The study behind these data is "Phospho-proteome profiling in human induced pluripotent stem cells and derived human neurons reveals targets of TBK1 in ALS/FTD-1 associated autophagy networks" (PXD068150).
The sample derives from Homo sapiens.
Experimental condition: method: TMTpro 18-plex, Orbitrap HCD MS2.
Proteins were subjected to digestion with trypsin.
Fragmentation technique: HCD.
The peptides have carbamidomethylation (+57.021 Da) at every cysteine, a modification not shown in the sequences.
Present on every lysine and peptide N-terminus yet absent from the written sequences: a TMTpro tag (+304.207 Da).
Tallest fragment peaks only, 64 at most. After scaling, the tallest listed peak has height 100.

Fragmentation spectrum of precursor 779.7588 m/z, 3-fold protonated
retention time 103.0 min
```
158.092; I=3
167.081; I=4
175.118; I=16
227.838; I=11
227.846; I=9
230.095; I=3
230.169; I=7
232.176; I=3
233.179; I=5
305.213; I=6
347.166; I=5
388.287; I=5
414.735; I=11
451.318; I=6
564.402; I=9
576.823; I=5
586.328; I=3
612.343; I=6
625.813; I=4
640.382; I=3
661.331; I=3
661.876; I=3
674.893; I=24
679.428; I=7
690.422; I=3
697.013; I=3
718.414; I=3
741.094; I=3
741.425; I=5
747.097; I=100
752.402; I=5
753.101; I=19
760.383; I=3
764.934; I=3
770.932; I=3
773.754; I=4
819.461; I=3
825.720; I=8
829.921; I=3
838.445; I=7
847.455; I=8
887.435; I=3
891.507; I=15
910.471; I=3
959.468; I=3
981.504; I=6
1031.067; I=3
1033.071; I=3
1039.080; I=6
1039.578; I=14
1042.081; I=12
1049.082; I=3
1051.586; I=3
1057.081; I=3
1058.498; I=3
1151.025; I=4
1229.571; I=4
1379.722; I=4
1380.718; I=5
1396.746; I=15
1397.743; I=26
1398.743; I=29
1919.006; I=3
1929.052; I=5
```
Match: QREEKS(ph)PDDLK
ID confidence: firm
Modified residues: phosphorylation on S6
Molecular formula: C79[13C]21H169N20[15N]6O34P
Monoisotopic mass: 2336.2559 Da
Precursor error: -0.6 ppm
Share of listed intensity explained: 40%
Source protein: M-phase phosphoprotein 8 (MPHOSPH8, Q99549)
Residues: 159-169
Precursor neutral mass: 2336.255 Da
Fragment ions: 305.213 intact tag, 451.318 y1, 564.402 y2, 640.382 b5++, 674.893 b6-H3PO4++, 679.428 y3, 690.422 a3, 718.414 b3, 747.097 precursor-H3PO4+++, 773.754 precursor-H2O+++, 819.461 a4, 829.921 b8++, 838.445 b9-H3PO4++, 847.455 b4, 887.435 b9++, 891.507 y5, 1058.498 y6